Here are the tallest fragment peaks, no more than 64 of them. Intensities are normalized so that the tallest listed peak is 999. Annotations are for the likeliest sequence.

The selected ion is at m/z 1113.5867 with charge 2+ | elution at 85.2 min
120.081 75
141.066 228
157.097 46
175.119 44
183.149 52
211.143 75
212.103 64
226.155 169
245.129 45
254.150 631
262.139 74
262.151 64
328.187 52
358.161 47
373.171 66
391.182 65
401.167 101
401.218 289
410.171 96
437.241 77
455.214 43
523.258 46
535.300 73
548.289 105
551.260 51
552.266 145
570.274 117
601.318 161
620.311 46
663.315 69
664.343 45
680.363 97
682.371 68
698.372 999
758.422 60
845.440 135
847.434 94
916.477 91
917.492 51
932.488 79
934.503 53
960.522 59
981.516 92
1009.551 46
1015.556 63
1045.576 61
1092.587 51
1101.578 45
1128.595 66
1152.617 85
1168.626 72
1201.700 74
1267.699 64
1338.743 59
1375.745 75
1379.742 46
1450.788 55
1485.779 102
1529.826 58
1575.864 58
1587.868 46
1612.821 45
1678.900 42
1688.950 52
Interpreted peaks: 262.139: y2 +DK | 391.182: y3 +E | 601.318: y5 +PL | 698.372: y6 +P | 845.440: y7 +F | 916.477: y8 +A | 1015.556: y9 +V | 1152.617: y10 +H | 1379.742: y12 +LN | 1678.900: y15 +DLA | 141.066: b1 +(+43.01)-P | 254.150: b2 +L | 401.218: b3 +F | 548.289: b4 +F | 663.315: b5 +D | 847.434: b7 +LA | 960.522: b8 +L | 373.171: y3-H2O | 680.363: y6-H2O | 226.155: a2 | 183.149: int(PL-CO) | 211.143: int(PL) | 245.129: int(FP) | 358.161: int(LED) | 410.171: int(FFD) | 437.241: int(PPLE) | 455.214: int(PLED) | 523.258: int(LFFD) | 552.266: int(PPLED) | 120.081: Imm-F
Ranking:
1. (+43.01)-PLFFDLALNHVAFPPLEDK [99%]
Calculated monoisotopic mass: 2225.1521 Da
Mass error: +3.0 ppm
Share of listed intensity explained: 67%
Stretches of unproven order: L6-A7, P15-L16, D18-K19

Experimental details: The biological source of the sample is Homo sapiens. The sample: clinical group: histologically normal; time: adult; material: monocytes; extract: basic reversed-phase peptide fractionation; method: basic reversed-phase fractionation, LTQ Orbitrap Elite; fraction: 05. Proteins were cut into peptides with trypsin. The fragments were produced by HCD.